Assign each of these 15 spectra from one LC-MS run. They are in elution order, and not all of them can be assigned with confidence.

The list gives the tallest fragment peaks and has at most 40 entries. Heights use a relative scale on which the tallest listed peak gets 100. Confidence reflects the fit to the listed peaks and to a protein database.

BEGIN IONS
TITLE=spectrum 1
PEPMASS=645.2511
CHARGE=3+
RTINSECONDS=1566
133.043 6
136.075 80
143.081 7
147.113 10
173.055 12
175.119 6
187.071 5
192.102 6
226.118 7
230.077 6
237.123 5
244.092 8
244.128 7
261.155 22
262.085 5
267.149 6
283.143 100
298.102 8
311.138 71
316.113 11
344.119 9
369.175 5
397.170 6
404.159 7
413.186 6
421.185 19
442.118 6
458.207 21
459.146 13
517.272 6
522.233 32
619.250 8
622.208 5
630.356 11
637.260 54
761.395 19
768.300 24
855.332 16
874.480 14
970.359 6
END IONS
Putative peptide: YFFYN[Deamidated]GGNDSMDTC[Carbamidomethyl]NK
Estimated confidence: 0.75
Could also be: YFFYNGGN[Deamidated]DSMDTC[Carbamidomethyl]NK 0.10
Fragment assignments under the best match:
* 283.143 = a2
* 136.075 = Y immonium
* 311.138 = b2
* 637.260 = y5
* 522.233 = y4
* 768.300 = y6
* 261.155 = y2
* 458.207 = b3
* 421.185 = y3
* 855.332 = y7
* 173.055 = int(N[Deamidated]G)
* 147.113 = y1
* 344.119 = int(N[Deamidated]GGN)
* 619.250 = y5-H2O
* 404.159 = y3-NH3
* 244.128 = y2-NH3
* 230.077 = int(ND)
* 970.359 = y8
* 133.043 = C(cam) immonium
* 262.085 = int(TC[Carbamidomethyl])

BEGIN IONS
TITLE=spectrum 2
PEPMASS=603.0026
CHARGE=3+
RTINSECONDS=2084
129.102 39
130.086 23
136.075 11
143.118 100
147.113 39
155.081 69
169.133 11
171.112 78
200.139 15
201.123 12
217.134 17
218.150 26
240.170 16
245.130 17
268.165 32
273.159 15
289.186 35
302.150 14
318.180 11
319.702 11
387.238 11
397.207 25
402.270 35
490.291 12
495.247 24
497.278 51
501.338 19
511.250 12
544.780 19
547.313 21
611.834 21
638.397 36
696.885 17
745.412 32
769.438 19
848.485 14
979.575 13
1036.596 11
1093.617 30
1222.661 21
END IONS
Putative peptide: AVFPGIQ[Deamidated]GGPLMHVIAAK
Estimated confidence: 0.99
Fragment assignments:
* 143.118 = a2
* 171.112 = b2
* 155.081 = int(PG)
* 497.278 = y15 3+
* 147.113 = y1
* 129.102 = y1-H2O
* 638.397 = y6
* 289.186 = y3
* 402.270 = y4
* 268.165 = int(PGI)
* 745.412 = y15 2+
* 1093.617 = y11
* 218.150 = y2
* 397.207 = int(PGIQ[Deamidated])
* 130.086 = y1-NH3
* 611.834 = y12 2+
* 1222.661 = y12
* 547.313 = y11 2+
* 501.338 = y5
* 769.438 = y7
* 217.134 = int(FP-CO)
* 696.885 = y14 2+
* 245.130 = int(FP)
* 200.139 = y2-H2O
* 302.150 = int(FPG)
* 979.575 = y9
* 201.123 = y2-NH3
* 490.291 = y9 2+
* 511.250 = int(PGIQ[Deamidated]GG)
* 1036.596 = y10
* 319.702 = y6 2+
* 318.180 = b3

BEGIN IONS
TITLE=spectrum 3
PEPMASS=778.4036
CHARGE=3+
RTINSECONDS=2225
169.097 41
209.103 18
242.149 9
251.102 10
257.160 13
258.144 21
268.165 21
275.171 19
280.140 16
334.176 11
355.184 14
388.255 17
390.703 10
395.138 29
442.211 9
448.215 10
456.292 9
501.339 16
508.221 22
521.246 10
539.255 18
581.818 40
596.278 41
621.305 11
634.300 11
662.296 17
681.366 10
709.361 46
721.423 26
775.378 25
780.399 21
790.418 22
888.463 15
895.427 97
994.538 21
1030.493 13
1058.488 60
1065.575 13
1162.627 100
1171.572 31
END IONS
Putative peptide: AHASTAGLADYLPAVC[Propionamide]GYLIQK
Estimated confidence: 0.75
Fragment assignments:
* 1162.627 = y10
* 895.427 = b10
* 1058.488 = b11
* 709.361 = b8
* 169.097 = int(PA)
* 596.278 = b7
* 581.818 = y10 2+
* 1171.572 = b12
* 395.138 = int(C[Propionamide]GY)
* 721.423 = y6
* 508.221 = int(C[Propionamide]GYL)
* 994.538 = y8
* 268.165 = int(PAV)
* 780.399 = b9
* 258.144 = y2-NH3
* 275.171 = y2
* 209.103 = b2
* 539.255 = b6
* 388.255 = y3
* 662.296 = int(PAVC[Propionamide]GY)
* 280.140 = b3
* 501.339 = y4
* 355.184 = b8 2+
* 1065.575 = y9
* 257.160 = y2-H2O
* 1030.493 = a11
* 334.176 = int(GYL)
* 448.215 = b10 2+
* 681.366 = a8
* 390.703 = b9 2+
* 521.246 = b6-H2O
* 242.149 = int(IQ)
* 442.211 = int(PAVC[Propionamide])

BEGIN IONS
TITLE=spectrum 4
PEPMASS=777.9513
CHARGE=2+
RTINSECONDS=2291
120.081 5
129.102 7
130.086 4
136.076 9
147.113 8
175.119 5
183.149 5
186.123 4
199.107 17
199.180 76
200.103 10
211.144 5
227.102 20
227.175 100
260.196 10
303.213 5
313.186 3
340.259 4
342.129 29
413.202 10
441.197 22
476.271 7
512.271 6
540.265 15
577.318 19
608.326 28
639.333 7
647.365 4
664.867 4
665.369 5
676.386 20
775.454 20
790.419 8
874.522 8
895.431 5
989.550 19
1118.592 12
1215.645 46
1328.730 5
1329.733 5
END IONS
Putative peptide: unidentified

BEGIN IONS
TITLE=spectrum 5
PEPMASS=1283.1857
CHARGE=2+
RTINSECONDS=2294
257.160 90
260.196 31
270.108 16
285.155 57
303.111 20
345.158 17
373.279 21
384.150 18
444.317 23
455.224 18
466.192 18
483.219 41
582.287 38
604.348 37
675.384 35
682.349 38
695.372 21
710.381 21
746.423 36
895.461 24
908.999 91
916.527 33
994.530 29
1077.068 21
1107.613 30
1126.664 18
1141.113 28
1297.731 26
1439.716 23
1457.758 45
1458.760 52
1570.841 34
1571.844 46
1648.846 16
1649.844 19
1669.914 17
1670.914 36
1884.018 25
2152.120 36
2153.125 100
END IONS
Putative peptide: GGGIKPGDNVVIC[Carbamidomethyl]GGGPIGIAAC[Carbamidomethyl]AILK isolated at M+1
Estimated confidence: 0.99
Fragment assignments:
* 2153.125 = y22 isotope
* 257.160 = a4
* 285.155 = b4
* 1458.760 = y15 isotope
* 1571.844 = y16 isotope
* 1457.758 = y15
* 483.219 = int(PGDNV)
* 682.349 = b8
* 582.287 = int(PGDNVV)
* 604.348 = y5
* 2152.120 = y22
* 746.423 = y7
* 1670.914 = y17 isotope
* 675.384 = y6
* 1570.841 = y16
* 916.527 = y9
* 260.196 = y2
* 1107.613 = b12
* 994.530 = b11
* 1297.731 = y14
* 895.461 = b10
* 444.317 = y4
* 373.279 = y3
* 303.111 = int(AAC[Carbamidomethyl])
* 1649.844 = b18 isotope
* 384.150 = int(PGDN)
* 1126.664 = y11
* 1669.914 = y17
* 345.158 = int(C[Carbamidomethyl]AI)
* 270.108 = int(PGD)
* 1648.846 = b18

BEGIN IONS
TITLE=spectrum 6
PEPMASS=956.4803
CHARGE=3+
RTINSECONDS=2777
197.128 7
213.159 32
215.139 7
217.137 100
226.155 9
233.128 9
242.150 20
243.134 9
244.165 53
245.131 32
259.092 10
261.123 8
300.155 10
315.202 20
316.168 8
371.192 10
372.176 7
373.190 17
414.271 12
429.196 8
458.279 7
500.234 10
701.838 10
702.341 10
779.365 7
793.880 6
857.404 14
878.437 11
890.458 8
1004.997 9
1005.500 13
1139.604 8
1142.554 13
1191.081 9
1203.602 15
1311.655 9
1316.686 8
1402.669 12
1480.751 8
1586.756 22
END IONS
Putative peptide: MIAGLEEITEGELYIGDKLM[Oxidation]NDVAPK isolated at M+2
Estimated confidence: 0.90
Fragment assignments:
* 217.137 = a2
* 244.165 = y2
* 245.131 = b2
* 242.150 = int(IAG)
* 315.202 = y3
* 373.190 = b4
* 1203.602 = y11
* 1005.500 = y18 2+ isotope
* 414.271 = y4
* 300.155 = int(GLE)
* 259.092 = int(EE)
* 371.192 = int(AGLE)
* 243.134 = int(LE)
* 1004.997 = y18 2+
* 226.155 = y2-H2O
* 316.168 = b3
* 1139.604 = y11-CH4SO
* 429.196 = int(GLEE)
* 1316.686 = y12
* 197.128 = int(IT-H2O)
* 372.176 = int(LEE)
* 215.139 = int(IT)

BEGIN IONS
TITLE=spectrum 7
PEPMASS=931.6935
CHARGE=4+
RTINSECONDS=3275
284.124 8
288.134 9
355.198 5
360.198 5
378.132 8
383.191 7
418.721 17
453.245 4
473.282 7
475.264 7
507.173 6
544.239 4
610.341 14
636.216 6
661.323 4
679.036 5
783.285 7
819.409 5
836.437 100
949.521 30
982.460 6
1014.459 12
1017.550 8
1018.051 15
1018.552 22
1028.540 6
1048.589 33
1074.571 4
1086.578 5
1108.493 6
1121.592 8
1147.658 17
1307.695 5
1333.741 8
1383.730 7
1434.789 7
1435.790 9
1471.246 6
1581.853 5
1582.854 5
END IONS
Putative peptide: no confident match

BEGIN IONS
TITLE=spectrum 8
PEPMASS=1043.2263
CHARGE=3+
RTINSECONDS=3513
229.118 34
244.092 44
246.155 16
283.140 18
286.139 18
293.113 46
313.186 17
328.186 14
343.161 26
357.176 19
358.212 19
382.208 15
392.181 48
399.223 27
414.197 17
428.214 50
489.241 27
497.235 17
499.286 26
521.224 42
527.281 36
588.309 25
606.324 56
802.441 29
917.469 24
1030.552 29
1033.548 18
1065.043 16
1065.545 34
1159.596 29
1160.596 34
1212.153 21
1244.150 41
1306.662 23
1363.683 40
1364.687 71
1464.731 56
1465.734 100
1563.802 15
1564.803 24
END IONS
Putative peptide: ALQDVLPLFPANVDAAFLIVQHM[Oxidation]PGGFTK isolated at M+2
Estimated confidence: 0.50
Could also be: ALQDVLPLFPAN[Deamidated]VDAAFLIVQHM[Oxidation]PGGFTK isolated at M+1 0.05
Fragment assignments under the best match:
* 606.324 = y6
* 428.214 = b4
* 527.281 = b5
* 1065.545 = y20 2+ isotope
* 499.286 = a5
* 588.309 = y6-H2O
* 313.186 = b3
* 1065.043 = y20 2+

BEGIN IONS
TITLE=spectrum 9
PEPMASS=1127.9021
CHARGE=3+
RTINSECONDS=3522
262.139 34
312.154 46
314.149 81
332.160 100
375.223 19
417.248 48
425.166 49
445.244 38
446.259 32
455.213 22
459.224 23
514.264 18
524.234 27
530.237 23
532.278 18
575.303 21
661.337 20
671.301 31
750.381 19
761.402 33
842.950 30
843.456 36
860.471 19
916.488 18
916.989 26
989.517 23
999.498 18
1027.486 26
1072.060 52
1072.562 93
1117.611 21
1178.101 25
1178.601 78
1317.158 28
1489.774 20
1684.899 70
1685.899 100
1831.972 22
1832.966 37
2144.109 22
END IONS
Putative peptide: PSFISFAGGYPDPDVFPVEELKEVSVEALDK
Estimated confidence: 0.99
Termini: one end was not made by the enzyme
Fragment assignments:
* 1685.899 = y15 isotope
* 332.160 = b3
* 1072.562 = y19 2+ isotope
* 314.149 = b3-H2O
* 1684.899 = y15
* 1072.060 = y19 2+
* 425.166 = int(PDPD)
* 417.248 = a4
* 312.154 = int(PDV)
* 445.244 = b4
* 1832.966 = y16 isotope
* 843.456 = y15 2+ isotope
* 262.139 = y2
* 761.402 = y7
* 446.259 = y4
* 671.301 = int(PDPDVF)
* 842.950 = y15 2+
* 524.234 = int(PDPDV)
* 916.989 = y16 2+ isotope
* 1027.486 = b10
* 1178.101 = y21 2+
* 989.517 = y9
* 459.224 = int(PDVF)
* 455.213 = int(PVEE)
* 1831.972 = y16
* 1117.611 = y10
* 575.303 = y5
* 661.337 = b6-H2O
* 375.223 = y3
* 750.381 = b7
* 860.471 = y8
* 916.488 = y16 2+
* 532.278 = b5
* 999.498 = a10
* 514.264 = b5-H2O

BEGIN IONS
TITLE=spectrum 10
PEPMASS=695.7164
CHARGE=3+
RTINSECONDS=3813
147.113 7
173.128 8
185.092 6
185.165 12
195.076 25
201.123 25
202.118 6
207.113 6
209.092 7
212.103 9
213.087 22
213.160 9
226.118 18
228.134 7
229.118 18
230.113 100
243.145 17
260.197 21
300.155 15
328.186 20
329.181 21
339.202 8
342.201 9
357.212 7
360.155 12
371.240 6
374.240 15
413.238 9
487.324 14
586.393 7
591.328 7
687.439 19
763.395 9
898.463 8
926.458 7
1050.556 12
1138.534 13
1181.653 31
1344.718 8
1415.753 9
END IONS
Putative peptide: TQVLDIAYPDFITVLNKL + a sodium ion in place of a proton (+21.982 Da) (site open)
Estimated confidence: 0.90
Fragment assignments:
* 230.113 = b2
* 1181.653 = y10
* 201.123 = int(TV)
* 213.087 = b2-NH3
* 329.181 = b3
* 260.197 = y2
* 328.186 = int(VLD)
* 687.439 = y6
* 229.118 = int(LD)
* 243.145 = int(NK)
* 374.240 = y3
* 300.155 = int(DIA)
* 487.324 = y4
* 1138.534 = b10
* 185.165 = int(VL-CO)
* 342.201 = int(LDI)
* 213.160 = int(VL)
* 413.238 = int(LDIA)
* 212.103 = b2-H2O
* 1415.753 = y12
* 1344.718 = y11
* 173.128 = int(TV-CO)
* 228.134 = int(QV)
* 591.328 = y10 2+
* 586.393 = y5
* 357.212 = y3-NH3
* 202.118 = a2

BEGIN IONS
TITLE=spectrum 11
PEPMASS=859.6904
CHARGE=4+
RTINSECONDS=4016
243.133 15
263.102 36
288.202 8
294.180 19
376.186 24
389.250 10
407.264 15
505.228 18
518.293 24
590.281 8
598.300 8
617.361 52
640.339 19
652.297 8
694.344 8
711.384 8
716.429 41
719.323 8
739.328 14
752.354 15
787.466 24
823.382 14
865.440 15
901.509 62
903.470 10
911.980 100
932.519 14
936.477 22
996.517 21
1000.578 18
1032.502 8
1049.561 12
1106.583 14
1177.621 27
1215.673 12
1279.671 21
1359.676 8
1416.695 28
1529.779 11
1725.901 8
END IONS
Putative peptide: DILDSHAIALGAPTIYDEPYPSVGDLLM[Oxidation]YLR isolated at M+1
Estimated confidence: 0.90
Fragment assignments:
* 1177.621 = b12
* 936.477 = b9
* 996.517 = y8
* 1279.671 = y11
* 640.339 = y11 2+
* 752.354 = b7
* 865.440 = b8
* 932.519 = y8-CH4SO
* 1106.583 = b11
* 1215.673 = y11-CH4SO
* 1049.561 = b10
* 711.384 = y5
* 719.323 = int(PTIYDE)
* 598.300 = y4
* 288.202 = y2
* 590.281 = int(PTIYD)

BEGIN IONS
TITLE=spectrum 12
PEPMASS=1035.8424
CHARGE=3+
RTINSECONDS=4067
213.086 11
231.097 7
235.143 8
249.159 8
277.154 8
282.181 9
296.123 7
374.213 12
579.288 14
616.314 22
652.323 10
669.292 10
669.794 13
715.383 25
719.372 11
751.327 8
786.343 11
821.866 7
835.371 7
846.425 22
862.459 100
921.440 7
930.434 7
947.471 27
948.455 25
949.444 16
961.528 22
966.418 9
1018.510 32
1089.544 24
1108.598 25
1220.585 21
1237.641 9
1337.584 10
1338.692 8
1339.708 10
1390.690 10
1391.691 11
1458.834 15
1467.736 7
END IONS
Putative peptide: DAVGSYQNLPDTVYLETEFVPIAMFQR isolated at M+2
Estimated confidence: 0.90
Fragment assignments:
* 862.459 = y7
* 1108.598 = y9
* 948.455 = b9
* 961.528 = y8
* 652.323 = y5
* 282.181 = int(PIA)
* 1237.641 = y10
* 1338.692 = y11
* 835.371 = b8
* 930.434 = b9-H2O
* 1467.736 = y12

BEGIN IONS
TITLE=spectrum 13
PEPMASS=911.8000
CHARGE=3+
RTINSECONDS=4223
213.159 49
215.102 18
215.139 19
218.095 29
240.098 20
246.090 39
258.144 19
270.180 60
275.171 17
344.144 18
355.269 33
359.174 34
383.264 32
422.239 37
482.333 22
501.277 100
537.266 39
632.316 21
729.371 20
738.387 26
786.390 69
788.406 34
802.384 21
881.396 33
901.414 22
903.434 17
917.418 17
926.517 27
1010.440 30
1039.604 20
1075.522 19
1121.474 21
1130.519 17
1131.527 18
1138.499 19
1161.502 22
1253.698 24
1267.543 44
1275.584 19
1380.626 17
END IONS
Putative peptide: LVGIVTIDDIVDVIEQENTEDFQK isolated at M+1
Estimated confidence: 0.99
Fragment assignments:
* 270.180 = b3
* 213.159 = b2
* 1267.543 = y10
* 537.266 = y4
* 422.239 = y3
* 355.269 = a4
* 881.396 = y7
* 383.264 = b4
* 1010.440 = y8
* 926.517 = b9
* 1253.698 = b12
* 482.333 = b5
* 1121.474 = y9-NH3
* 1039.604 = b10
* 1138.499 = y9
* 258.144 = y2-NH3
* 215.139 = int(TI)
* 344.144 = int(IDD)
* 215.102 = int(VD)
* 1380.626 = y11
* 275.171 = y2

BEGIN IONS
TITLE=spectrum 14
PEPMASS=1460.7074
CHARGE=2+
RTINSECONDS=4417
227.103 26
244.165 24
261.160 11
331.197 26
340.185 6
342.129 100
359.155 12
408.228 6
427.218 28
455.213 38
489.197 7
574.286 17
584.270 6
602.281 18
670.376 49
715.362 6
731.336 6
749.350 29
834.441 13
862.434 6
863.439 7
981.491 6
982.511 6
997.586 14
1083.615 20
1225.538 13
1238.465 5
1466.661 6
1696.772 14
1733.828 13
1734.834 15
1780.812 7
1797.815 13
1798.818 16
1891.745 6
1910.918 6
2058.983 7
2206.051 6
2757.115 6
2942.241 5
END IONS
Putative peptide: FLPEDIFFITTQ[Deamidated]ELEDM[Oxidation]YPELSPK isolated at M+1
Estimated confidence: 0.90
Fragment assignments:
* 342.129 = int(PED)
* 670.376 = y6
* 455.213 = int(LPED)
* 749.350 = int(PEDIFF)
* 427.218 = int(PELS)
* 331.197 = y3
* 244.165 = y2
* 602.281 = b5
* 574.286 = a5
* 1798.818 = y15 isotope
* 1696.772 = y14
* 1797.815 = y15
* 834.441 = a7
* 261.160 = b2
* 863.439 = b7 isotope
* 1466.661 = y12
* 584.270 = b5-H2O
* 862.434 = b7
* 408.228 = int(IFF)
* 340.185 = int(LPE)
* 715.362 = b6

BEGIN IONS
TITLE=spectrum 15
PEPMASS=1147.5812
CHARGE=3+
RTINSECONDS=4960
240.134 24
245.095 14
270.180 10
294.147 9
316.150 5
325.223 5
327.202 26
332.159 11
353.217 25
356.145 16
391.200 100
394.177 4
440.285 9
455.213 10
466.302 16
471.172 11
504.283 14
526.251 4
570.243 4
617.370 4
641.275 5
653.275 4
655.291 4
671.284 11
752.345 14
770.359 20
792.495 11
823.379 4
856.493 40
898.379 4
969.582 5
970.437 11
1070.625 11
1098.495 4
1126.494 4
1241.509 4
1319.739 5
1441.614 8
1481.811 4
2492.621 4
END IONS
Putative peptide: TVDPEEVAEQLDDIVGTFYTFTLPAALIPM[Oxidation]K isolated at M+1
Estimated confidence: 0.90
Fragment assignments:
* 391.200 = y3
* 856.493 = y8
* 327.202 = y3-CH4SO
* 353.217 = int(LPAA)
* 240.134 = int(PAA)
* 770.359 = b7
* 466.302 = int(PAALI)
* 356.145 = int(PEE)
* 245.095 = int(PM[Oxidation])
* 752.345 = b7-H2O
* 504.283 = y4
* 1070.625 = y10
* 471.172 = int(DPEE)
* 792.495 = y8-CH4SO
* 970.437 = b9
* 671.284 = b6
* 455.213 = int(PEEV)
* 270.180 = int(IVG)
* 294.147 = y2
* 440.285 = y4-CH4SO
* 1441.614 = b13
* 969.582 = y9
* 316.150 = b3
* 1098.495 = b10
* 823.379 = b8-H2O
* 526.251 = int(PEEVA)
* 617.370 = y5
* 1481.811 = y13
* 655.291 = int(PEEVAE)
* 653.275 = b6-H2O

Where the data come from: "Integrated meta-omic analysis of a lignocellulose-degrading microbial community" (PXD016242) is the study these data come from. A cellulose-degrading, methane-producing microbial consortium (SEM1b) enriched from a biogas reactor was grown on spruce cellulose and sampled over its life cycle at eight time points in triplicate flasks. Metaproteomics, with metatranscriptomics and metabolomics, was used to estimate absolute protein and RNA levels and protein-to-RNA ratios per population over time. The sample: organism: SEM1b microbial consortium (Ruminiclostridium thermocellum, Coprothermobacter proteolyticus, Methanothermobacter thermautotrophicus and others); material: cells from culture; medium: spruce cellulose medium; time: 18 h. The proteins were cleaved with trypsin. Spectra from Q Exactive, fragmentation method HCD.